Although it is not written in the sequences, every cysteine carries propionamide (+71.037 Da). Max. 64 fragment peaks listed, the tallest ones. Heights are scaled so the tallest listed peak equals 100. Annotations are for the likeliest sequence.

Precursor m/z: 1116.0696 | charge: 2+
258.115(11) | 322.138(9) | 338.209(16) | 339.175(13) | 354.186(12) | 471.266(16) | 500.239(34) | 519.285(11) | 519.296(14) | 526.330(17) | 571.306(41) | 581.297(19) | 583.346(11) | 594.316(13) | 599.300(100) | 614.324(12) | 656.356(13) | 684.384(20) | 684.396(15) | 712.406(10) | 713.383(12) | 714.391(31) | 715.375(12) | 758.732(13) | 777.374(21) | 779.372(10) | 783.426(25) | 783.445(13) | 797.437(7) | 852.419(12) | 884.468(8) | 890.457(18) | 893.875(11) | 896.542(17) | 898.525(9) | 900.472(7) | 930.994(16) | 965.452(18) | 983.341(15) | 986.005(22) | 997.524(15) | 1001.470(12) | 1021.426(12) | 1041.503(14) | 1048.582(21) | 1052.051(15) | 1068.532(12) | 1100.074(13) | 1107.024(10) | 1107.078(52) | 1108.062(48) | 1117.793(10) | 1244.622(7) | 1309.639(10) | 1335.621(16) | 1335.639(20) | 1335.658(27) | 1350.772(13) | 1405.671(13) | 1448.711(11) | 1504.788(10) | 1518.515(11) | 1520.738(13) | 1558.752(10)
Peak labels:
mz,ion
500.239,b4
519.285,y4
571.306,a5
581.297,b5-H2O
599.300,b5
777.374,y6
783.426,b7
890.457,y7
930.994,y16++
986.005,y17-H2O++
1001.470,y8-H2O
1107.078,parent-H2O++
1335.639,y11
1448.711,y12
Candidate: ELQEVIALTSQELEESREK
Conf.: fairly high
Molecular formula: C94H159N25O37
Error: -3.7 ppm
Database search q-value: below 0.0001

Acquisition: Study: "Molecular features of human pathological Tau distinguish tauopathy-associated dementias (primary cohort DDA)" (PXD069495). The sample was obtained from Homo sapiens. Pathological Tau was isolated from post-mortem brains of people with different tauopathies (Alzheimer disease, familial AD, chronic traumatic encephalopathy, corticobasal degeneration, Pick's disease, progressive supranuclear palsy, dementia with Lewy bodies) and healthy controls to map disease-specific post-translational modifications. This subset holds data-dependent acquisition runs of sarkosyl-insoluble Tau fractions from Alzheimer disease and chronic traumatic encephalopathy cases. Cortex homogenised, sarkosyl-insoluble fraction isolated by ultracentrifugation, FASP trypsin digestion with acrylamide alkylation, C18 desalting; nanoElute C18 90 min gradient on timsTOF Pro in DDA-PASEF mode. The sample: material: cerebral cortex; clinical group: chronic traumatic encephalopathy; extract: sarkosyl-insoluble fraction. Proteins were proteolysed with trypsin. Recorded on timsTOF Pro.